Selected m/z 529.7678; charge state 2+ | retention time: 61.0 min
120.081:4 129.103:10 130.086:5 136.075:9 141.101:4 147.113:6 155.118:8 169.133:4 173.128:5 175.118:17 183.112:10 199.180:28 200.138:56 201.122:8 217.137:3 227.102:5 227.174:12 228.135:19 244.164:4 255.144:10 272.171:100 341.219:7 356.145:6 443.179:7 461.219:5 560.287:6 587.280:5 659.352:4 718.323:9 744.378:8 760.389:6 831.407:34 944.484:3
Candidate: NILMAEDPR
Probability correct: 99%
Mods: none
Chemical formula: C44H75N13O15S
Calculated mass: 1057.5226 Da
Explained intensity: 70%
Backbone bonds with an ion: 6 of 8
Precursor neutral mass: 1057.521 Da
Ions assigned:
ion	m/z
y1	175.118
IL-CO internal	199.180
a2	200.138
IL internal	227.174
b2	228.135
y2-NH3	255.144
y2	272.171
b3	341.219
y5	587.280
y6	718.323
y7	831.407
y8	944.484

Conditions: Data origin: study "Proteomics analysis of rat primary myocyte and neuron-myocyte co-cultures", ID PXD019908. Sample organism: Rattus norvegicus. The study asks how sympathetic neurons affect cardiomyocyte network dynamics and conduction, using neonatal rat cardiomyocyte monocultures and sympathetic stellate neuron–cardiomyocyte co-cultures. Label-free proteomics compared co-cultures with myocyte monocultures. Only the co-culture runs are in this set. The sample was digested using trypsin. The spectra were recorded on Q Exactive.